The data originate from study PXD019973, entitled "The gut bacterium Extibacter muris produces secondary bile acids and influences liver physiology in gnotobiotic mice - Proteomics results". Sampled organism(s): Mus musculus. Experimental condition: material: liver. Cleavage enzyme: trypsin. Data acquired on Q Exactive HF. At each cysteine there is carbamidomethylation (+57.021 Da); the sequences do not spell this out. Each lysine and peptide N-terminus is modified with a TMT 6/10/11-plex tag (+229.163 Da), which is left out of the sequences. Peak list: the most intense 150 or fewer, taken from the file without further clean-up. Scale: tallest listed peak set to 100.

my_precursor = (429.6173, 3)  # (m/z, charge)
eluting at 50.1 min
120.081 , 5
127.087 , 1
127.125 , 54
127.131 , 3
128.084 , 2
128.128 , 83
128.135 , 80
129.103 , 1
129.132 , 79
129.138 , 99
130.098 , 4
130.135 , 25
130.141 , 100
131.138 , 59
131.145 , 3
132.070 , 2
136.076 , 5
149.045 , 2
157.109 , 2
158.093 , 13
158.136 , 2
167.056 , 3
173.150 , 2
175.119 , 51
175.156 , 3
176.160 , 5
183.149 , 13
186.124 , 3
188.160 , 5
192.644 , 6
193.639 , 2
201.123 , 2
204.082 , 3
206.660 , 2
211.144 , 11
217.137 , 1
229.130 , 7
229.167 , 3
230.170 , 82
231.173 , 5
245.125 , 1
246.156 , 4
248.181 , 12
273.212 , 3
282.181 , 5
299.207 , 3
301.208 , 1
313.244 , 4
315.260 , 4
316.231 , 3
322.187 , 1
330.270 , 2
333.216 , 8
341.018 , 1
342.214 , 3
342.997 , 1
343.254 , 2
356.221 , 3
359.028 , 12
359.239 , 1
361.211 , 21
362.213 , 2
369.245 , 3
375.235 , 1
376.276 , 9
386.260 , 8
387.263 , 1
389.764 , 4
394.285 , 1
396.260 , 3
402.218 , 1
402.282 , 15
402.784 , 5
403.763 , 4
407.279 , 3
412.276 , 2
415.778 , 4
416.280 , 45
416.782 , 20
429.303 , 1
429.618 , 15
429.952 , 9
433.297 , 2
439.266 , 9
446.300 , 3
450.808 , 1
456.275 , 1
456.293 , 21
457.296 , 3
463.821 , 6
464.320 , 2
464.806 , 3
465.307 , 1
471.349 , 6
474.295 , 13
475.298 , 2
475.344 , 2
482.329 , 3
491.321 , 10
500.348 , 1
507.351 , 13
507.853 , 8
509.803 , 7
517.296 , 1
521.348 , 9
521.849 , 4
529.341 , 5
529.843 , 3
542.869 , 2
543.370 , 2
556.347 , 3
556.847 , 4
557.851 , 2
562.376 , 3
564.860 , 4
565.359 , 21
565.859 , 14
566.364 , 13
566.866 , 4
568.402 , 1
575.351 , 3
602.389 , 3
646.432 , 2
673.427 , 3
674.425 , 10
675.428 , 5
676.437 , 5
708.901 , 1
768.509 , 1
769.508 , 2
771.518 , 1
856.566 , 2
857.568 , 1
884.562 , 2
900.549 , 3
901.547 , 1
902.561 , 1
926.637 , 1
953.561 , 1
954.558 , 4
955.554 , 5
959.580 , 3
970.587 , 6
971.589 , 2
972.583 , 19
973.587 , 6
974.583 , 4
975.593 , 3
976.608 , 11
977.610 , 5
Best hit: MLKPLAR
How sure: 99%
Alternative assignments: none
PTMs: only the fixed ones
Monoisotopic mass: 1285.8310 Da
Precursor error: -0.7 ppm
Matched intensity: 68%
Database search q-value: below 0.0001
Measured neutral mass: 1285.830 Da
Peaks accounted for: reporter ion (130.141) | reporter ion (129.138) | reporter ion (128.128) | intact tag (230.170) | reporter ion (128.135) | reporter ion (129.132) | reporter ion (131.138) | reporter ion (127.125) | y1 (175.119) | b3 2+ (416.280) | reporter ion (130.135) | b1 (361.211) | y4 (456.293) | b3 2+ iso1 (416.782) | precursor 3+ (429.618) | y1-NH3 (158.093) | b2 (474.295) | precursor 3+ iso1 (429.952) | b5 2+ (521.348) | y4-NH3 (439.266) | a1 (333.216) | y2-NH3 (229.130) | y6 2+ (463.821) | internal-PLA (282.181) | intact tag iso1 (231.173) | b5 2+ iso1 (521.849) | y2 (246.156) | reporter ion (131.145) | y5 2+ (407.279) | y3-NH3 (342.214) | y4 iso1 (457.296) | b4 2+ (464.806) | reporter ion (127.131) | a2 (446.300) | y6 2+ iso1 (464.320) | b1 iso1 (362.213) | b2 iso1 (475.298) | y1-H2O (157.109) | internal-LKP (568.402) | b4 2+ iso1 (465.307) | y6 (926.637) | y3 (359.239)